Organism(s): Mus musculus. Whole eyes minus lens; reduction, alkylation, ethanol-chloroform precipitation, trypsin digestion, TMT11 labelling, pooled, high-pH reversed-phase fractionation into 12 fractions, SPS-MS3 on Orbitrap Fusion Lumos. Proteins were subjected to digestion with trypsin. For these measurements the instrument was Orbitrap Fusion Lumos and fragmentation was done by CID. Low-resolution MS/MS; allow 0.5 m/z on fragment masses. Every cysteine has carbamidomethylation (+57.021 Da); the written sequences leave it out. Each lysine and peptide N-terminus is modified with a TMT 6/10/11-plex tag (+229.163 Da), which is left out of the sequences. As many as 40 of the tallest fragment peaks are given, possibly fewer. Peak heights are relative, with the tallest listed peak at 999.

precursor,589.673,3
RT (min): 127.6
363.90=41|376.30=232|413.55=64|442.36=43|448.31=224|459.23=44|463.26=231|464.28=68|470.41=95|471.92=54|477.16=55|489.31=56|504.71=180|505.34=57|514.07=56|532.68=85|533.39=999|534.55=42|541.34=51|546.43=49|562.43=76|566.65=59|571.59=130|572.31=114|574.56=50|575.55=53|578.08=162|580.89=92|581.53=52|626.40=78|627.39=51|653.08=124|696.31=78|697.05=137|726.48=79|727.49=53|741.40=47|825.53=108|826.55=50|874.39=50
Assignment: VQIGVVGGSDYSK, 99%
Modifications: only the fixed ones
Calculated monoisotopic mass: 1765.9980 Da
Matched intensity: 30%
Bonds covered: 7 of 12
Organism: Mus musculus
Residues whose order the peaks leave open: V1-V5
Fragment matches:
376.30: y1
463.26: y2
571.59: b10^2
653.08: b11^2
825.53: b6
470.41: b8^2
726.48: b5
626.40: y3
464.28: y2 iso1
471.92: y7^2
826.55: b6 iso1
741.40: y4